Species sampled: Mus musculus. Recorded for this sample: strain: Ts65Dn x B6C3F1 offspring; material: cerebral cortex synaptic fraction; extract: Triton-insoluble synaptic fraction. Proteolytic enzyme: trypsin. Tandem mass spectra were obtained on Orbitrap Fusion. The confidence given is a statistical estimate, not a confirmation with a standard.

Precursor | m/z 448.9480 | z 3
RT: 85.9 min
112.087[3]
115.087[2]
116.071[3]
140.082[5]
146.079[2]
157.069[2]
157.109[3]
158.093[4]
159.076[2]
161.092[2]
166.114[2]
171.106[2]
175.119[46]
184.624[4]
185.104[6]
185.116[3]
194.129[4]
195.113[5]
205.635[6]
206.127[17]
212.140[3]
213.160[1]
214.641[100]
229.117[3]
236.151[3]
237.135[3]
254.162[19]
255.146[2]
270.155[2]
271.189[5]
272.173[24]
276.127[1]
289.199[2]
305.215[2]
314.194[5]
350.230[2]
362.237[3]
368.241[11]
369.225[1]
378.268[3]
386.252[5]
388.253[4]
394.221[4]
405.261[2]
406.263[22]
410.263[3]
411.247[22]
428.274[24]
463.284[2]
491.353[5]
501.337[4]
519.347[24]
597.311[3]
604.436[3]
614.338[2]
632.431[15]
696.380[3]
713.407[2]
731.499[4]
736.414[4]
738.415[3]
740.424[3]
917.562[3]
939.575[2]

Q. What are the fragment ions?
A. 112.087 -> imm R-NH3 | 157.109 -> y1-H2O | 158.093 -> y1-NH3 | 166.114 -> y2^2+ | 175.119 -> y1 | 206.127 -> y3-NH3^2+ | 213.160 -> internal LV | 214.641 -> y3^2+ | 254.162 -> internal PR | 305.215 -> whole tag | 314.194 -> y2-NH3 | 378.268 -> a1 | 406.263 -> b1 | 410.263 -> y3-H2O | 411.247 -> y3-NH3 | 428.274 -> y3 | 491.353 -> a2 | 501.337 -> b2-H2O | 519.347 -> b2 | 597.311 -> y5-NH3 | 604.436 -> a3 | 614.338 -> y5 | 632.431 -> b3 | 696.380 -> y6-NH3 | 713.407 -> y6 | 731.499 -> b4 | 917.562 -> b6 | 939.575 -> y8

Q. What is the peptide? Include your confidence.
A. [+304.2071]-TLLVADPRR
Match confidence: 99%
Competing matches: n/a

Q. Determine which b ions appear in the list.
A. b1, b2, b3, b4 and b6.

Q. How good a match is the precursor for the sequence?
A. The expected m/z is 448.9476, making the error +0.9 ppm.

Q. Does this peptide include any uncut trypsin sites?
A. Yes, 1; the enzyme did not cut after R8.

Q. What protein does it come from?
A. Small ribosomal subunit protein uS9 (Rps16, P14131), residues 118 to 126.